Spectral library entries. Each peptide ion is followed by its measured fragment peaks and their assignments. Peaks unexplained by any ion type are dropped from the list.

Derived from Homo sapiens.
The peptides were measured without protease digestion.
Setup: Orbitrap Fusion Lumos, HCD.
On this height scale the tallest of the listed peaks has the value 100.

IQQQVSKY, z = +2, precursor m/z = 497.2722
#1 136.076 (rel. int. 36) <imm. Y>
#2 182.081 (rel. int. 48) <y1>
#3 225.123 (rel. int. 37) <b2-NH3>
#4 242.150 (rel. int. 74) <b2>
#5 310.175 (rel. int. 28) <y2>
#6 356.192 (rel. int. 12) <internal QQV>
#7 397.208 (rel. int. 49) <y3>
#8 431.725 (rel. int. 44) <y7-H2O^2+>
#9 443.261 (rel. int. 13) <internal QVSK>
#10 488.759 (rel. int. 12) <prec-NH3^2+>
#11 597.339 (rel. int. 23) <b5>
#12 607.310 (rel. int. 16) <y5-NH3>
#13 624.335 (rel. int. 25) <y5>
#14 734.384 (rel. int. 44) <y6-H2O>
#15 735.369 (rel. int. 59) <y6-NH3>
#16 752.394 (rel. int. 100) <y6>
#17 862.437 (rel. int. 10) <y7-H2O>
#18 863.425 (rel. int. 60) <y7-NH3>
#19 880.452 (rel. int. 45) <y7>
Chance of being right: 0.99